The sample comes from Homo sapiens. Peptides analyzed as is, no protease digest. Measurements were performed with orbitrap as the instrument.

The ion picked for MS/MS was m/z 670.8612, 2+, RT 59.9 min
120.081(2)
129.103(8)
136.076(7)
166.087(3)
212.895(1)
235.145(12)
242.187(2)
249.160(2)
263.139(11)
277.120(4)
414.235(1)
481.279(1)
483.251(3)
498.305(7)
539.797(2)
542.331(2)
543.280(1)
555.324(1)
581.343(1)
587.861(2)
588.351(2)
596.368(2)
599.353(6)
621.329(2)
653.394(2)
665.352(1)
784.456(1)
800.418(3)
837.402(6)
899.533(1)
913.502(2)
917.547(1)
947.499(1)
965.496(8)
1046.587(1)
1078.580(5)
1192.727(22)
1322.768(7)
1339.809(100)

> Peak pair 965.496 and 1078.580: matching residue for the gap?
The gap comes to 113.084. The residue that fits is leucine or isoleucine (L/I), residue mass 113.084.

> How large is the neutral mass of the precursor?
1339.708 Da, i.e. (m/z − 1.00728) × 2.

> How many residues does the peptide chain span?
It contains 11 residues.

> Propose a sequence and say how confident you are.
VYIKGDKLEEF
P(correct): 99%

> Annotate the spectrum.
* 166.087 = y1 +F
* 665.352 = y5
* 837.402 = y7 +GD
* 965.496 = y8 +K
* 483.251 = y8 2+
* 1078.580 = y9 +I
* 539.797 = y9 2+
* 621.329 = y10 2+ +Y
* 263.139 = b2 +VY
* 917.547 = b8
* 1046.587 = b9 +E
* 277.120 = y2-H2O
* 899.533 = b8-H2O
* 235.145 = a2
* 414.235 = internal IKGD
* 120.081 = F immonium
* 136.076 = Y immonium

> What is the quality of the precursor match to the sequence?
m/z (calc) = 670.8585; error = +4.1 ppm.

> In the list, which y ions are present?
y1, y5, y7, y8, y9 and y10.

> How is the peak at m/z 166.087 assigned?
m/z 166.087: y1, the last residue (F), charge 1+.

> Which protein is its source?
Chondroitin sulfate synthase 3 (CHSY3, Q70JA7), residues 264 to 274.